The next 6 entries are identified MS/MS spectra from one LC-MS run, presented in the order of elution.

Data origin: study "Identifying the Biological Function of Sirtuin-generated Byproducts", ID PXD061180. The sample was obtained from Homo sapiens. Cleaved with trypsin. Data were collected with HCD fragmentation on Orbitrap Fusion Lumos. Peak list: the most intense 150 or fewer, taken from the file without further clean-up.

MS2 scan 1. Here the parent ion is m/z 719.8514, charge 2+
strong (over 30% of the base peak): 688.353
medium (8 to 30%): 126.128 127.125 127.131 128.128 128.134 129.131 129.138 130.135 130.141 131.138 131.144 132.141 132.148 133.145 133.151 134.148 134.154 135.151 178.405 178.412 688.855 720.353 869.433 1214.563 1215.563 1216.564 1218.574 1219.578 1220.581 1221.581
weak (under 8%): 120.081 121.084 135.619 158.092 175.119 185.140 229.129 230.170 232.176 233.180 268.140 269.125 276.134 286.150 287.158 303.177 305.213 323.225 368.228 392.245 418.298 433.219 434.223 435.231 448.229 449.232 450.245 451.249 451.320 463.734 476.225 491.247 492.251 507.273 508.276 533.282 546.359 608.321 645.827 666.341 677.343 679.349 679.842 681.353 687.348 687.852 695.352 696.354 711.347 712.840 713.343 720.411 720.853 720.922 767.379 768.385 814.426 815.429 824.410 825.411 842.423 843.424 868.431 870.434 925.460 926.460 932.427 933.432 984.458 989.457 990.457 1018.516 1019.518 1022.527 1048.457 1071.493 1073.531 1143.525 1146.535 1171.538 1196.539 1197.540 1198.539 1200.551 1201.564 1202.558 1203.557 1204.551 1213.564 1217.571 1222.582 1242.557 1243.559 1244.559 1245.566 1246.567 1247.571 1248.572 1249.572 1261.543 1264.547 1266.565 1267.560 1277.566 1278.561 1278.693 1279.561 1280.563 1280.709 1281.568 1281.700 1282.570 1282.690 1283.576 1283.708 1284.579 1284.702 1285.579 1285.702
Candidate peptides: {"[+304.2071]-SDTSFM[+15.9949]FQR": "90%"}
Modifications: a TMTpro tag on the N-terminus and oxidation on M6; Cleavages seen: 8 of 8; Stretches of unproven order: none
Peaks accounted for:
129.131 tag reporter
131.144 tag reporter
127.131 tag reporter
132.141 tag reporter
128.128 tag reporter
129.138 tag reporter
130.135 tag reporter
128.134 tag reporter
133.145 tag reporter
132.148 tag reporter
130.141 tag reporter
127.125 tag reporter
133.151 tag reporter
134.148 tag reporter
131.138 tag reporter
134.154 tag reporter
135.151 tag reporter
126.128 tag reporter
687.852 prec-CH4SO^2
175.119 y1
507.273 b2
814.426 a5
868.431 y7-CH4SO
120.081 imm(F)
695.352 b4
842.423 b5
433.219 y3-NH3
305.213 whole tag
925.460 b6-CH4SO
286.150 y2-NH3
392.245 b1
508.276 b2 13C
677.343 b4-H2O
696.354 b4 13C
608.321 b3
303.177 y2
824.410 b5-H2O
158.092 y1-NH3
450.245 y3
989.457 b6
932.427 y7
533.282 y4-CH4SO
767.379 y6-CH4SO
121.084 imm(F) 13C

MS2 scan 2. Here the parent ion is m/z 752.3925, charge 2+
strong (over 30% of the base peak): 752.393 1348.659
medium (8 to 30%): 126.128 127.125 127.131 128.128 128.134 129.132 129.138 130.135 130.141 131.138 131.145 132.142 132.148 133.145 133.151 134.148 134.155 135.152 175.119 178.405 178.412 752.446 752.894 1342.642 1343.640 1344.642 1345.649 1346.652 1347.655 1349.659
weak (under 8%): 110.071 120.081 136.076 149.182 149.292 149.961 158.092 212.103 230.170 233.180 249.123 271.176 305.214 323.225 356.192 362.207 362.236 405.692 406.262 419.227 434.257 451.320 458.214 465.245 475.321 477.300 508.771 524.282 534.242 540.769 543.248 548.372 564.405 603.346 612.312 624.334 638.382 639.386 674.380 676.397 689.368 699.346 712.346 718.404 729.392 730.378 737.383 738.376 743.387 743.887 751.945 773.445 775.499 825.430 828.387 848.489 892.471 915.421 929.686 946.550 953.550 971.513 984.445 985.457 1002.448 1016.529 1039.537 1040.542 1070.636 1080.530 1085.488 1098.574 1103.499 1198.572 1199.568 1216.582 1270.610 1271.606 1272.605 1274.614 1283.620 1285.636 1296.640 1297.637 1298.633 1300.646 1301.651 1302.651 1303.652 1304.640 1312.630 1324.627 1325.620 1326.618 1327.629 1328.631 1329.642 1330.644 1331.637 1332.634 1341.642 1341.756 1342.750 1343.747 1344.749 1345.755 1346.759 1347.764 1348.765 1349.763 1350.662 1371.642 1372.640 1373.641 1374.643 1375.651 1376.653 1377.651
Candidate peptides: {"[+304.2071]-C[+57.0215]FSESSTLLR": "99%"}
Modifications: a TMTpro tag on the N-terminus and carbamidomethylation on C1; Cleavages seen: 9 of 9; Stretches of unproven order: none
Peaks accounted for:
752.393 prec^2
129.132 tag reporter
132.148 tag reporter
132.142 tag reporter
128.128 tag reporter
128.134 tag reporter
752.894 prec^2 13C
131.145 tag reporter
127.131 tag reporter
134.148 tag reporter
127.125 tag reporter
129.138 tag reporter
133.145 tag reporter
133.151 tag reporter
134.155 tag reporter
131.138 tag reporter
135.152 tag reporter
130.141 tag reporter
130.135 tag reporter
126.128 tag reporter
175.119 y1
676.397 y6
305.214 whole tag
1039.537 y9
1103.499 b7
743.387 prec-H2O^2
828.387 b4
1085.488 b7-H2O
465.245 b1
892.471 y8
1216.582 b8
1002.448 b6
699.346 b3
120.081 imm(F)
271.176 y2-NH3
612.312 b2
915.421 b5
984.445 b6-H2O
1198.572 b8-H2O
743.887 prec-H2O^2 13C
158.092 y1-NH3
1040.542 y9 13C
985.457 b6-H2O 13C

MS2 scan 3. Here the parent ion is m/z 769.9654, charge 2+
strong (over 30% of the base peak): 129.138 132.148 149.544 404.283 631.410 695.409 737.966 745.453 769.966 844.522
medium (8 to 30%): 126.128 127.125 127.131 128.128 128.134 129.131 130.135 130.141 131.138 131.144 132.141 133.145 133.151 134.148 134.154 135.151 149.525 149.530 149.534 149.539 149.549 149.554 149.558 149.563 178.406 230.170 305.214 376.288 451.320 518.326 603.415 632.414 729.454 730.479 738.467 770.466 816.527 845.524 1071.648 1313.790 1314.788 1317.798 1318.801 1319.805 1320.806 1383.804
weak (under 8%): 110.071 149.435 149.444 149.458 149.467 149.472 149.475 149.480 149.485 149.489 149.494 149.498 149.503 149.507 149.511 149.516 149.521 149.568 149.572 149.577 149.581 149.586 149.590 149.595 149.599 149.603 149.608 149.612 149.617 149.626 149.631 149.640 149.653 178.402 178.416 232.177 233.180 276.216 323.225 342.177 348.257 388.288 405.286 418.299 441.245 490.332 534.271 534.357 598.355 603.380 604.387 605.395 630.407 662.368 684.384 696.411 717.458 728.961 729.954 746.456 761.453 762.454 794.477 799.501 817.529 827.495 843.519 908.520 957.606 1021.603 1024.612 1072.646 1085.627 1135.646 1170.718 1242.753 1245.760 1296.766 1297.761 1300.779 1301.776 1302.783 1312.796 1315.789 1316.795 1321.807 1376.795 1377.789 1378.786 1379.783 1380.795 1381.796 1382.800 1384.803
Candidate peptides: {"[+304.2071]-VNINVPM[+15.9949]K[+304.2071]": "99%"}
Modifications: a TMTpro tag on the N-terminus, oxidation on M7 and a TMTpro tag on K8; Cleavages seen: 7 of 7; Stretches of unproven order: none
Peaks accounted for:
737.966 prec-CH4SO^2
631.410 b3
844.522 b5
695.409 y3
745.453 b4
769.966 prec^2
132.148 tag reporter
404.283 b1
129.138 tag reporter
129.131 tag reporter
128.134 tag reporter
131.144 tag reporter
130.141 tag reporter
133.151 tag reporter
134.148 tag reporter
127.131 tag reporter
132.141 tag reporter
131.138 tag reporter
133.145 tag reporter
128.128 tag reporter
130.135 tag reporter
127.125 tag reporter
134.154 tag reporter
518.326 b2
126.128 tag reporter
135.151 tag reporter
816.527 a5
738.467 prec-CH4SO^2 13C
451.320 y1
376.288 a1
305.214 whole tag
603.415 a3
845.524 b5 13C
632.414 b3 13C
770.466 prec^2 13C
730.479 y4-CH4SO
1071.648 y7-CH4SO
908.520 y5
717.458 a4
746.456 b4 13C
761.453 prec-NH3^2
794.477 y4
1135.646 y7
696.411 y3 13C
957.606 y6-CH4SO
534.357 y2-CH4SO
490.332 a2
817.529 a5 13C
827.495 b5-NH3
1024.612 b7-CH4SO
1021.603 y6
1072.646 y7-CH4SO 13C
598.355 y2
441.245 internal-NINV
342.177 internal-NIN
405.286 b1 13C

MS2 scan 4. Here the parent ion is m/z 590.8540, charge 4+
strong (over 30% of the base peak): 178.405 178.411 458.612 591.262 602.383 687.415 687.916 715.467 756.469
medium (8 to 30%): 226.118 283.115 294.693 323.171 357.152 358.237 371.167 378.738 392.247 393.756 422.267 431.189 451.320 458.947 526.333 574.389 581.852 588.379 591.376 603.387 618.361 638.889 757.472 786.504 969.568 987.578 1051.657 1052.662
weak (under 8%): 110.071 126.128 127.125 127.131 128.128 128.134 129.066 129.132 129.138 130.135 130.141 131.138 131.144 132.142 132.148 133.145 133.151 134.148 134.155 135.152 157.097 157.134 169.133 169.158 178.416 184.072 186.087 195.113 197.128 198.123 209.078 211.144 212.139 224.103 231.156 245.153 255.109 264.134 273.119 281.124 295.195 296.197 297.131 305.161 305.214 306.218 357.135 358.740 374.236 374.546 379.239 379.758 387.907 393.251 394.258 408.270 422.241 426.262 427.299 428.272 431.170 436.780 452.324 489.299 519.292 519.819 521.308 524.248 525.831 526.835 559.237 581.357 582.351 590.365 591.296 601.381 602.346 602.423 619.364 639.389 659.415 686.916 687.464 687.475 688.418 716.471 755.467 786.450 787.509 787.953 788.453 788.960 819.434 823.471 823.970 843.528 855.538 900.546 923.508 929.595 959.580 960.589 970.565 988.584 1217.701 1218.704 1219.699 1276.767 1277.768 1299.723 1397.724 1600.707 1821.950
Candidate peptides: {"[+304.2071]-SPLLAGGSPPQPVVPAHK[+304.2071]": "99%"}
Modifications: a TMTpro tag on the N-terminus and a TMTpro tag on K18; Cleavages seen: 15 of 17; Stretches of unproven order: P10-Q11, P12-V13
Peaks accounted for:
602.383 b3
687.415 y10^2
756.469 y4
458.612 y10^3
715.467 b4
687.916 y10^2 13C
392.247 b1
526.333 y7^2
378.738 y4^2
1051.657 y7
458.947 y10^3 13C
603.387 b3 13C
323.171 internal-PPQ
451.320 y1
638.889 y9^2
294.693 y2^2
226.118 internal-PQ
588.379 y2
618.361 internal-PPQPVV
987.578 b8
1052.662 y7 13C
757.472 y4 13C
786.504 b5
574.389 a3
581.852 y8-NH3^2
969.568 b8-H2O
716.471 b4 13C
526.835 y7^2 13C
305.214 whole tag
787.953 y13^2
1276.767 y9
639.389 y9^2 13C
582.351 y8-NH3^2 13C
855.538 y5
900.546 b7
129.132 tag reporter
132.142 tag reporter
688.418 y10^2 13C2
134.155 tag reporter
426.262 y9^3
296.197 internal-PVV
131.138 tag reporter
659.415 y3
133.145 tag reporter
197.128 internal-PV
129.138 tag reporter
132.148 tag reporter
788.453 y13^2 13C
133.151 tag reporter
110.071 imm(H)
428.272 y5^2
519.292 internal-PPQPV
127.131 tag reporter
130.135 tag reporter
128.134 tag reporter
126.128 tag reporter
131.144 tag reporter
134.148 tag reporter
1277.768 y9 13C
135.152 tag reporter
273.119 internal-AGGS
128.128 tag reporter
988.584 b8 13C
379.239 y4^2 13C
169.133 internal-PV-CO
127.125 tag reporter
521.308 internal-PQPVV
130.141 tag reporter
129.066 internal-AG
843.528 b6
687.475 a4
393.251 internal-PVVP
619.364 internal-PPQPVV 13C
787.509 b5 13C
306.218 whole tag 13C
489.299 b2
452.324 y1 13C
198.123 internal-PQ-CO
295.195 y2^2 13C
195.113 internal-PP
959.580 a8
823.471 y14^2
422.241 internal-PQPV
823.970 y14^2 13C
186.087 internal-AGG
211.144 internal-PL
960.589 a8 13C
788.960 y13^2 13C2
970.565 b8-H2O 13C

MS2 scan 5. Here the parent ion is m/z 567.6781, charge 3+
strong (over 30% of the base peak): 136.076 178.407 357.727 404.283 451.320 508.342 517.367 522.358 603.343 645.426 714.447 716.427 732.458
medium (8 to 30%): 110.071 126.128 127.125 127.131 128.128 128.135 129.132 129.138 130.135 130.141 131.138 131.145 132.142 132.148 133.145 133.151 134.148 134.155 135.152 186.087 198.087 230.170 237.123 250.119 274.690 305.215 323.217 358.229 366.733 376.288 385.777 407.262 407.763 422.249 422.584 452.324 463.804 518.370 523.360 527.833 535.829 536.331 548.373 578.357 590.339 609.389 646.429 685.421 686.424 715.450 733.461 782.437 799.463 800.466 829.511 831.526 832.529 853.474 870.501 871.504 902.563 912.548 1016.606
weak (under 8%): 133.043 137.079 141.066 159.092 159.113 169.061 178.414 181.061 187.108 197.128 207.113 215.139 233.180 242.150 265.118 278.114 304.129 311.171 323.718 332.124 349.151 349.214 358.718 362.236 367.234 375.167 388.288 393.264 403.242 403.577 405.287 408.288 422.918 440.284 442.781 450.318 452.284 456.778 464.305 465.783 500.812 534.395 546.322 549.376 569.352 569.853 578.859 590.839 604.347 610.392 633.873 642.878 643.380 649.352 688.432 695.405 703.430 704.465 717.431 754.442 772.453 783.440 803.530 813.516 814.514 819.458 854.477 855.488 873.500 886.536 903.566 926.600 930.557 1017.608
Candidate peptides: {"[+304.2071]-VIQSVANYAK[+304.2071]": "99%"}
Modifications: a TMTpro tag on the N-terminus and a TMTpro tag on K10; Cleavages seen: 9 of 9; Stretches of unproven order: none
Peaks accounted for:
451.320 y1
522.358 y2
714.447 b4-H2O
732.458 b4
404.283 b1
517.367 b2
136.076 imm(Y)
645.426 b3
132.148 tag reporter
129.132 tag reporter
133.151 tag reporter
133.145 tag reporter
132.142 tag reporter
733.461 b4 13C
715.450 b4-H2O 13C
131.145 tag reporter
127.131 tag reporter
685.421 y3
128.135 tag reporter
128.128 tag reporter
127.125 tag reporter
131.138 tag reporter
523.360 y2 13C
130.135 tag reporter
129.138 tag reporter
799.463 y4
134.155 tag reporter
130.141 tag reporter
134.148 tag reporter
135.152 tag reporter
452.324 y1 13C
902.563 b6
831.526 b5
126.128 tag reporter
853.474 y5-NH3
518.370 b2 13C
305.215 whole tag
870.501 y5
646.429 b3 13C
1016.606 b7
250.119 internal-NY-CO
686.424 y3 13C
800.466 y4 13C
376.288 a1
186.087 internal-AN
782.437 y4-NH3
832.529 b5 13C
871.504 y5 13C
1017.608 b7 13C
813.516 b5-H2O
405.287 b1 13C
903.566 b6 13C
159.113 internal-SV-CO
854.477 y5-NH3 13C
349.151 internal-ANY
278.114 internal-NY
803.530 a5
814.514 b5-H2O 13C
783.440 y4-NH3 13C
855.488 y5-NH3 13C2
137.079 imm(Y) 13C
187.108 internal-SV
242.150 internal-IQ
704.465 a4

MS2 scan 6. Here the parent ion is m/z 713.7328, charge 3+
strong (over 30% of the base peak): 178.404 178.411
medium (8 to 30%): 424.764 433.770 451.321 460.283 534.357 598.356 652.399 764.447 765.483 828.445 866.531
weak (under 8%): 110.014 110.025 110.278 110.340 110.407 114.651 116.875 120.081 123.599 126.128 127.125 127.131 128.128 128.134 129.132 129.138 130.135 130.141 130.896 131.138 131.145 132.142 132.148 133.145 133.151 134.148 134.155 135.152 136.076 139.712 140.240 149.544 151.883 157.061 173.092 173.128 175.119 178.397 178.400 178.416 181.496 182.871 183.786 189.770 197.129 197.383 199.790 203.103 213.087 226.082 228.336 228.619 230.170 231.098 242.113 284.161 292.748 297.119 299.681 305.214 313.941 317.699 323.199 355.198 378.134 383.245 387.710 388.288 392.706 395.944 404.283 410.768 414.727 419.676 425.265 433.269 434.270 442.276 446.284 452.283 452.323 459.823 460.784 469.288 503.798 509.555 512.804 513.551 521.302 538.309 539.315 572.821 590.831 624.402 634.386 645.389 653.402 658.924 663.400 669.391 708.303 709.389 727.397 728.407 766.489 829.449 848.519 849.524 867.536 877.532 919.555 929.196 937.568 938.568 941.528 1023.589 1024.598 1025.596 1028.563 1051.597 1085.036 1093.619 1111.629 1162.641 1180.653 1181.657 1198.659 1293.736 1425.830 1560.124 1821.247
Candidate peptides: {"[+304.2071]-FSLLTASSSITEM[+15.9949]K[+304.2071]": "99%"}
Modifications: a TMTpro tag on the N-terminus, oxidation on M13 and a TMTpro tag on K14; Cleavages seen: 13 of 13; Stretches of unproven order: none
Peaks accounted for:
652.399 b3
765.483 b4
451.321 y1
764.447 y4-CH4SO
598.356 y2
828.445 y4
866.531 b5
534.357 y2-CH4SO
727.397 y3
937.568 b6
129.132 tag reporter
1024.598 b7
539.315 b2
663.400 y3-CH4SO
848.519 b5-H2O
1180.653 b9-H2O
132.142 tag reporter
127.125 tag reporter
299.681 y2^2
131.145 tag reporter
130.141 tag reporter
128.134 tag reporter
127.131 tag reporter
128.128 tag reporter
126.128 tag reporter
305.214 whole tag
134.155 tag reporter
766.489 b4 13C
919.555 b6-H2O
130.135 tag reporter
1198.659 b9
131.138 tag reporter
132.148 tag reporter
129.138 tag reporter
135.152 tag reporter
849.524 b5-H2O 13C
133.151 tag reporter
452.283 b1
867.536 b5 13C
355.198 y3-H2O^2
134.148 tag reporter
133.145 tag reporter
1181.657 b9-H2O 13C
653.402 b3 13C
414.727 y4^2
941.528 y5
1093.619 b8-H2O
1025.596 b7 13C
938.568 b6 13C
1111.629 b8
452.323 y1 13C
877.532 y5-CH4SO
521.302 b2-H2O
709.389 y3-H2O
634.386 b3-H2O
624.402 a3
829.449 y4 13C
1293.736 b10-H2O
1051.597 y7-CH4SO
1028.563 y6
120.081 imm(F)
378.134 internal-TEM[+15.9949]
728.407 y3 13C